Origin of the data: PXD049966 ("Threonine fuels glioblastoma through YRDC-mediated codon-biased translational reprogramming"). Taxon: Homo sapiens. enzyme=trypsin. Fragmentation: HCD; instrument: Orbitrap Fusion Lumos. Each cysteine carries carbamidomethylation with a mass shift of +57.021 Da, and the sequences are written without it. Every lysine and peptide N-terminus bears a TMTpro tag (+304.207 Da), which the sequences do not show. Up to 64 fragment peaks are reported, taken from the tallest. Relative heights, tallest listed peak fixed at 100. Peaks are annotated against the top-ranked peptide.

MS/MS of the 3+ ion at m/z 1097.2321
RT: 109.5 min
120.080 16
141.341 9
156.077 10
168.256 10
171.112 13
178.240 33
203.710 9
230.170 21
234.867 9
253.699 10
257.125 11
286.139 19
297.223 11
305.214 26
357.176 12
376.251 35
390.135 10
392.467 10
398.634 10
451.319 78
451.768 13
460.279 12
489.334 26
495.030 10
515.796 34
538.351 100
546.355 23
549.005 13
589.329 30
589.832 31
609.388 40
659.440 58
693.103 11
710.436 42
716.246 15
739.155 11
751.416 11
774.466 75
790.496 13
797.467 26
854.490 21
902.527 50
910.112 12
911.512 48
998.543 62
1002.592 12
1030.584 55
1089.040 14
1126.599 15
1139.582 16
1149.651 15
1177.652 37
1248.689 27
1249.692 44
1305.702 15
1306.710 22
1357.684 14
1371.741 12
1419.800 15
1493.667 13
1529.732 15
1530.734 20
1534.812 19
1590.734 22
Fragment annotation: 451.319 [y1 +K], 538.351 [y2 +S], 609.388 [y3 +A], 710.436 [y4 +T], 797.467 [y5 +S], 854.490 [y6 +G], 911.512 [y7 +G], 998.543 [y8 +S], 1126.599 [y9 +Q], 1529.732 [y13], 376.251 [b1 +A], 489.334 [b2 +L], 546.355 [b3 +G], 659.440 [b4 +L], 774.466 [b5 +D], 902.527 [b6 +Q], 1030.584 [b7 +Q], 1177.652 [b8 +F], 1248.689 [b9 +A], 1305.702 [b10 +G], 1002.592 [a7], 1149.651 [a8], 171.112 [internal LG], 257.125 [internal QQ], 286.139 [internal GLD], 357.176 [internal LDQ], 120.080 [immonium F], 305.214 [tag ion], 1306.710 [b10 iso1], 1530.734 [y13 iso1]
Candidates, best first: {"ALGLDQQFAGLDLNSSDNQSGGSTASK": "99%"}
Precursor mass error: +0.8 ppm
Share of listed intensity explained: 65%
Source protein: ATP-dependent RNA helicase DDX3X (DDX3X, O00571)
Residues: 9-35
Taxon: Homo sapiens
Termini: one end was not made by the enzyme
Residues the ladder does not order: L11-N14, S15-N18